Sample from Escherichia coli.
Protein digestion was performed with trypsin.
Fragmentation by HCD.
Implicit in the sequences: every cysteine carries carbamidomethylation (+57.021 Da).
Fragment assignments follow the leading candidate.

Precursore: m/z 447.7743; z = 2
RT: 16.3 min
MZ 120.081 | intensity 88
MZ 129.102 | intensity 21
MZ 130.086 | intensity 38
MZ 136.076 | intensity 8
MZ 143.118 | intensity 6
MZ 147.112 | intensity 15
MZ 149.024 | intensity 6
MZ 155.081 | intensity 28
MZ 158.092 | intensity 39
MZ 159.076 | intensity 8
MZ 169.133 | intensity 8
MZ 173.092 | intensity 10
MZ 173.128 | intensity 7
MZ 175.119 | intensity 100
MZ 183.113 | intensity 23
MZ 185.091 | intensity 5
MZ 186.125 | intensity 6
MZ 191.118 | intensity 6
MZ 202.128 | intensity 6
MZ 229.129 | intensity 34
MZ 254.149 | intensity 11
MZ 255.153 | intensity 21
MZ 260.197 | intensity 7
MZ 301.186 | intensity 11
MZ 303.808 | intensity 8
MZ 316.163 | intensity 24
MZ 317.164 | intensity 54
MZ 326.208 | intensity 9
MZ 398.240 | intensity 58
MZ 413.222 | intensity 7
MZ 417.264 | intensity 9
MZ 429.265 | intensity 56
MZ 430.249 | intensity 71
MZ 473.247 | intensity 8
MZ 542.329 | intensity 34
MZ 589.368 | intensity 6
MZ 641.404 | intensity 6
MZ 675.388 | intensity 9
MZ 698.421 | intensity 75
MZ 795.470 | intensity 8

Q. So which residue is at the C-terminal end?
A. The residue is lysine (K).

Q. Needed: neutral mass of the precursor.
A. From (m/z − 1.00728) × 2 we get 893.534 Da.

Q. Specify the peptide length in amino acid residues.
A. 10 residues long.

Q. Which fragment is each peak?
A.
| m/z | ion |
|---|---|
| 129.10 | y1-H2O |
| 130.09 | y1-NH3 |
| 147.11 | y1 |
| 169.13 | a2 |
| 254.15 | b3 |
| 301.19 | y3 |
| 398.24 | y9++ |
| 542.33 | y6 |
| 641.40 | y7 |
| 698.42 | y8 |
| 795.47 | y9 |

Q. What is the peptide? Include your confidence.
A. VPGVAGIGPK, probability 0.99

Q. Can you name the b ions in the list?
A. b3.

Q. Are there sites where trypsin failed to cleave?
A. Zero missed sites.

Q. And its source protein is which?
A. Flap endonuclease Xni (xni, Q8X6R9), residues 179 to 188.

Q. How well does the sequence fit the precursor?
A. That is an error of +0.7 ppm, since the calculated m/z is 447.7740.